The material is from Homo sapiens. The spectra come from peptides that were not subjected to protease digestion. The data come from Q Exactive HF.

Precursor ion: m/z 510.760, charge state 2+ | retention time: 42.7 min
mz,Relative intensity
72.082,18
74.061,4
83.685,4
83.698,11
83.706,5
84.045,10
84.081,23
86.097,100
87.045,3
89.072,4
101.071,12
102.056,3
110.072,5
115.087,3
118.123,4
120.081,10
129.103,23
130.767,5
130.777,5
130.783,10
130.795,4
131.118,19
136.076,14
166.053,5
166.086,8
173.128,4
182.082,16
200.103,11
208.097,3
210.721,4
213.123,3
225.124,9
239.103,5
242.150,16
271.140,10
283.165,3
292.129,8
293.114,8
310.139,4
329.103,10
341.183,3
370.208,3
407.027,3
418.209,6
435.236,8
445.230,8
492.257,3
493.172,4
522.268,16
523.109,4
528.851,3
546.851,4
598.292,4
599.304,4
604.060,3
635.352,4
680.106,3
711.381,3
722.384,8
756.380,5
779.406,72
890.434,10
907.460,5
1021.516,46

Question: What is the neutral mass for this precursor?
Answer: Computed: 1019.505 Da. Method: (m/z − 1.00728) × 2.

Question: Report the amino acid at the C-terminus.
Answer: The residue is tyrosine (Y).

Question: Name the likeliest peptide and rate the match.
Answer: AQAAQQLQY
Confidence: firm

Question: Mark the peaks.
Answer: 182.08 = y1 +Y; 310.14 = y2 +Q; 200.10 = b2 +AQ; 271.14 = b3 +A; 598.29 = b6 +AQQ; 711.38 = b7 +L; 292.13 = y2-H2O; 293.11 = y2-NH3; 370.21 = QQL internal; 84.05 = imm(Q-NH3); 86.10 = imm(L/I); 101.07 = imm(Q); 136.08 = imm(Y)